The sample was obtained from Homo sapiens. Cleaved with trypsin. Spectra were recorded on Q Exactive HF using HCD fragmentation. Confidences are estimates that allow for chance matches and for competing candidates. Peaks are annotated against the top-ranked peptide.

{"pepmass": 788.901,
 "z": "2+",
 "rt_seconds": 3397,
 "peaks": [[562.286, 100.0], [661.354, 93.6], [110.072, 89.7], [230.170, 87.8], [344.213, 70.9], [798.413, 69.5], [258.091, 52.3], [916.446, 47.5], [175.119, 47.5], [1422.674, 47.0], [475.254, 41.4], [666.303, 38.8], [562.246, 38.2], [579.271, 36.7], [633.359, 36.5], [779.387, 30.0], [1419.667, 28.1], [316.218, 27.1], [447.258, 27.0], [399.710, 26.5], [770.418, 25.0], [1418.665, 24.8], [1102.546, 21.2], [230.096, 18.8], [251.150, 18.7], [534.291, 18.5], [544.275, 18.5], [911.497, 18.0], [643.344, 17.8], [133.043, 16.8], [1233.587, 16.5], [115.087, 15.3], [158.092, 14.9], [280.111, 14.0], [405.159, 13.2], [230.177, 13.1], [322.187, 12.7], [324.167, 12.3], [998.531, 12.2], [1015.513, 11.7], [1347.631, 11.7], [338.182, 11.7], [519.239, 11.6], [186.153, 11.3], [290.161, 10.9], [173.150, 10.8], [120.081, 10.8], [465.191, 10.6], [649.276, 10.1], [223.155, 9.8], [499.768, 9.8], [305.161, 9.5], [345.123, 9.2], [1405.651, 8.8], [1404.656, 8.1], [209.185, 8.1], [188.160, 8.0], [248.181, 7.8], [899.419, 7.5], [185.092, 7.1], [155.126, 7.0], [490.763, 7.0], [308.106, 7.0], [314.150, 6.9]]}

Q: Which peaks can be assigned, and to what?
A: 175.119: y1 +R | 322.187: y2 +F | 579.271: y4 +PC(cam) | 666.303: y5 +S | 779.387: y6 +L | 916.446: y7 +H | 1015.513: y8 +V | 1102.546: y9 +S | 1233.587: y10 +M | 344.213: b1 +(tmt)-N | 475.254: b2 +M | 562.286: b3 +S | 661.354: b4 +V | 798.413: b5 +H | 399.710: b5++ | 911.497: b6 +L | 998.531: b7 +S | 499.768: b7++ | 158.092: y1-NH3 | 305.161: y2-NH3 | 465.191: y3-NH3 | 562.246: y4-NH3 | 649.276: y5-NH3 | 899.419: y7-NH3 | 544.275: b3-H2O | 643.344: b4-H2O | 490.763: b7-H2O++ | 316.218: a1 | 447.258: a2 | 534.291: a3 | 633.359: a4 | 770.418: a5 | 185.092: int. SP | 223.155: int. HL-CO | 230.096: int. PC(cam)-CO | 251.150: int. HL | 258.091: int. PC(cam) | 280.111: int. C(cam)F-CO | 308.106: int. C(cam)F | 324.167: int. SVH | 338.182: int. HLS | 345.123: int. SPC(cam) | 405.159: int. PC(cam)F | 110.072: H immonium | 120.081: F immonium | 133.043: C(cam) immonium | 230.170: intact tag

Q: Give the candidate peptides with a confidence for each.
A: (tmt)-NMSVHLSPC(cam)FR [0.99]